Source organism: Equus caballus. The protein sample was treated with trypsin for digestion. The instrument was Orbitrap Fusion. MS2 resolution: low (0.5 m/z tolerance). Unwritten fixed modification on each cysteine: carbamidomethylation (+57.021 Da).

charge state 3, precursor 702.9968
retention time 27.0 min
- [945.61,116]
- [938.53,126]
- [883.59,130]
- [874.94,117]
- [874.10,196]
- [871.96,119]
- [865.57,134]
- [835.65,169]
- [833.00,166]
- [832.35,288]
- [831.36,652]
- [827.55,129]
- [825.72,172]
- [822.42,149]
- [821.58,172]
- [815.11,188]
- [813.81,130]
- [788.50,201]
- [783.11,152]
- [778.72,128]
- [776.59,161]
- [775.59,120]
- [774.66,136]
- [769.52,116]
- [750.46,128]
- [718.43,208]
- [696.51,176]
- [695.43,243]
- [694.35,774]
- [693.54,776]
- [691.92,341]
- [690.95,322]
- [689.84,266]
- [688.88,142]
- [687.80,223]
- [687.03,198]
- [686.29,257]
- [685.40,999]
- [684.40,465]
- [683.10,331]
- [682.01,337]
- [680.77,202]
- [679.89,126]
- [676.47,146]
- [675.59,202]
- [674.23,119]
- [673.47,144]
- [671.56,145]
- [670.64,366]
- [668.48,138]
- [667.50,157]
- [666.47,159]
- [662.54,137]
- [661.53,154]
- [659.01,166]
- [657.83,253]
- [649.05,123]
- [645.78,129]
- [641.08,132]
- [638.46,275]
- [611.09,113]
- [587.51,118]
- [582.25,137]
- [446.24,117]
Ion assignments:
- 831.36: y15++
- 638.46: b13++
- 718.43: y6
- 582.25: y10++ or b12++
- 446.24: b5
- 945.61: y8
Candidate: GAM[Oxidation]AVIDGNVM[Oxidation]AINPSEETR - 90%
Formula: C85H143N25O33S2
Monoisotopic mass: 2105.9722 Da
Share of listed intensity explained: 11%
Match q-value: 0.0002
From protein: Clustered mitochondria protein homolog (CLUH, A0A9L0RF78)
Residues: 590-609
Species: Equus caballus
Neutral mass: 2105.969 Da